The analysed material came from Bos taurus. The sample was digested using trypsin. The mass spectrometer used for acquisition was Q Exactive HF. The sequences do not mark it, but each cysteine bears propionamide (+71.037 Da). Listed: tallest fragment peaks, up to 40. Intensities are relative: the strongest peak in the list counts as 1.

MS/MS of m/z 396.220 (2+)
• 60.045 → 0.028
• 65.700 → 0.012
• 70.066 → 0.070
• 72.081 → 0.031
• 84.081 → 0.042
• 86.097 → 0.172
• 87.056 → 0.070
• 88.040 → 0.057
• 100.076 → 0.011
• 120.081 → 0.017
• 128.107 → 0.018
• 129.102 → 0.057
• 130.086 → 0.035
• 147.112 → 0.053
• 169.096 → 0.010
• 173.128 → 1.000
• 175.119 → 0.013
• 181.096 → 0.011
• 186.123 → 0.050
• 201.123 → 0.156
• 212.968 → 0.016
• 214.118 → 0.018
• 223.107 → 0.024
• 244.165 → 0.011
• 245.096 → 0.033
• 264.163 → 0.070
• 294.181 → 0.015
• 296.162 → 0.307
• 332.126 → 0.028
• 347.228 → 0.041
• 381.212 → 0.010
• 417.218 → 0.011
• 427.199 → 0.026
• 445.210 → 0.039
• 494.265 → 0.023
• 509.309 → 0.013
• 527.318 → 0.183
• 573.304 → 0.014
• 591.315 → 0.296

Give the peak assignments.
147.112,y1 +K
347.228,y3 +SL
494.265,y4 +M(+15.99)
591.315,y5 +P
296.162,y5++
201.123,b2 +SL
445.210,b4 +PM(+15.99)
129.102,y1-H2O
130.086,y1-NH3
527.318,y5-CH4SO
573.304,y5-H2O
264.163,y5-CH4SO++
381.212,b4-CH4SO
427.199,b4-H2O
60.045,a1
173.128,a2
417.218,a4
245.096,int. PM(+15.99)
332.126,int. PM(+15.99)S
70.066,imm P
84.081,imm K-NH3
86.097,imm L/I

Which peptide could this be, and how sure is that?
1. SLPM(+15.99)SLK (98%)

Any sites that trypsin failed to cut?
No missed cleavages.

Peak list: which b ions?
b2 and b4.